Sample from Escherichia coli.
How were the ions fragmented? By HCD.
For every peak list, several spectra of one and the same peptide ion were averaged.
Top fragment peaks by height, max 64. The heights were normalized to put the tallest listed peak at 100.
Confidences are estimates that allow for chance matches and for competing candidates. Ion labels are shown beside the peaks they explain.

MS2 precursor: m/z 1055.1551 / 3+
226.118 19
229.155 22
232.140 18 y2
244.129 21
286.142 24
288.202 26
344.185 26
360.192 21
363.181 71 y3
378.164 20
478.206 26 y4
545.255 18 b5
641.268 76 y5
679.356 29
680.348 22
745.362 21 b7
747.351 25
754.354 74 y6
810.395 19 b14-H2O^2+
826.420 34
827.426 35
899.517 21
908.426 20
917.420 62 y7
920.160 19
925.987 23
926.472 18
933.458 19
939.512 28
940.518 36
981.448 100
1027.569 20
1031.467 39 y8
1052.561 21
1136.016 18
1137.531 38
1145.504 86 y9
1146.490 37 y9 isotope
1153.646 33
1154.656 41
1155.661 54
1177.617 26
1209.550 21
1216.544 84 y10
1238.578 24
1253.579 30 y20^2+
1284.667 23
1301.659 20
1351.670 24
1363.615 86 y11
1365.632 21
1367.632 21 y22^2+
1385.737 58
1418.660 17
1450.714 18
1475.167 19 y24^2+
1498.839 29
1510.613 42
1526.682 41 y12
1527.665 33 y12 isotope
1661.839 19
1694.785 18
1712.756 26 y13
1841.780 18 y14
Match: LTNTDLSFGPF[Deamidated]KEWYFANNYIYDMGR
Reliability: near certain
Mods: deamidation on F11; Theoretical neutral mass: 3162.4433 Da; Matched intensity: 43%; Bonds covered: 18 of 25; Protein: Nucleoside-specific channel-forming protein Tsx (tsx, P0A927); Residues: 111-136